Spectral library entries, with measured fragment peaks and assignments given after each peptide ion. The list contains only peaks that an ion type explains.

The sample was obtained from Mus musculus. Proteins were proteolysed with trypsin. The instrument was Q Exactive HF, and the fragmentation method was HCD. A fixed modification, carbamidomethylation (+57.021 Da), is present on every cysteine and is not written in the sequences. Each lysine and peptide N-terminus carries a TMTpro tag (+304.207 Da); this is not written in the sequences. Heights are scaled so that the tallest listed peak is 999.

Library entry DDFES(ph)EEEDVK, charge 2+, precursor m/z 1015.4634
120.081 [19] immonium F
305.215 [284] intact tag
420.242 [503] b1
451.320 [861] y1
517.258 [24] b2-H2O
535.269 [999] b2
550.389 [736] y2
654.343 [83] a3
665.416 [172] y3
682.337 [207] b3
776.447 [35] y4-H2O
783.386 [90] a4
794.459 [112] y4
811.381 [237] b4
880.402 [139] b5-H3PO4
905.491 [27] y5-H2O
923.502 [73] y5
966.474 [139] p-H3PO4^2+
1009.443 [116] b6-H3PO4
1034.532 [24] y6-H2O
1052.544 [41] y6
1121.567 [109] y7-H3PO4
1138.488 [118] b7-H3PO4
1250.609 [30] y8-H3PO4
1267.529 [82] b8-H3PO4
1382.557 [394] b9-H3PO4
1397.679 [77] y9-H3PO4
1481.625 [84] b10-H3PO4
1512.705 [43] y10-H3PO4
Assignment confidence: almost certain

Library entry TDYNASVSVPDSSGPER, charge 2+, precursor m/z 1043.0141
136.076 [71] immonium Y
155.082 [47] int. GP
158.092 [40] y1-NH3
175.119 [236] y1
199.108 [36] int. PE-CO
213.087 [44] int. PD
227.103 [83] int. PE
284.124 [40] int. GPE
305.215 [199] intact tag
371.156 [21] int. SGPE
378.268 [24] a1
384.188 [64] y3-NH3
401.215 [24] y3
406.263 [97] b1
441.209 [84] y4-NH3
458.237 [59] y4
521.290 [325] b2
545.269 [57] y5
614.289 [51] y6-H2O
615.273 [44] y6-NH3
632.301 [999] y6
656.358 [28] a3
684.352 [72] b3
747.326 [24] y7
798.397 [142] b4
827.354 [71] y8-NH3
841.438 [32] a5
844.381 [224] y8
869.433 [110] b5
938.457 [71] b6-H2O
943.446 [36] y9
956.466 [92] b6
1027.537 [23] a7
1030.481 [109] y10
1037.519 [34] b7-H2O
1055.535 [27] b7
1124.554 [63] b8-H2O
1129.547 [36] y11
1142.562 [46] b8
1216.584 [95] y12
1223.624 [23] b9-H2O
1287.614 [47] y13
1384.631 [23] y14-NH3
1401.658 [47] y14
1564.726 [168] y15
Assignment confidence: almost certain